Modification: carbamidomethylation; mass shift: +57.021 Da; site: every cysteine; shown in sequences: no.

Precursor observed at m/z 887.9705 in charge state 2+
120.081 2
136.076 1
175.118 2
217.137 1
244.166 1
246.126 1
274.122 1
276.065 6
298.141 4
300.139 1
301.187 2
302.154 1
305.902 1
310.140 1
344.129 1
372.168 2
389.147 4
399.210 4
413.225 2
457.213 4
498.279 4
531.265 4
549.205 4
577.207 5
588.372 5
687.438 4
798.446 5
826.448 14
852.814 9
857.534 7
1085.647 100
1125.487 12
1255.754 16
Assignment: DCLMGLPMAVVSQLIK, probability 99%
Molecular formula: C77H135N19O22S3
Calculated mass: 1773.9191 Da
Bonds covered: 8 of 15
Precursor neutral mass: 1773.926 Da
Order not fixed by the main ion series: D1-C2, P7-M8, A9-V10, S12-K16
Ion assignments: {"int CL-28": 246.126, "int CL": 274.122, "b2": 276.065, "int PMA": 300.139, "int LMG": 302.154, "b3": 389.147, "b5": 577.207, "y5": 588.372, "y6": 687.438, "y8": 857.534, "y10": 1085.647, "y12": 1255.754}

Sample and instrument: Species in the dataset: Homo sapiens and Toxoplasma gondii RH. Experimental condition: strain: RH AP2XII-1 mAID / AP2XI-2 mAID; material: infected human foreskin fibroblast cells; genotype: AP2XII-1 and AP2XI-2 conditional double knockdown (auxin-inducible degron); treatment: indole-3-acetic acid (AP2 depletion); time: 48 h; medium: DMEM with 10% fetal bovine serum. Protease used: trypsin. Instrument: Q Exactive HF.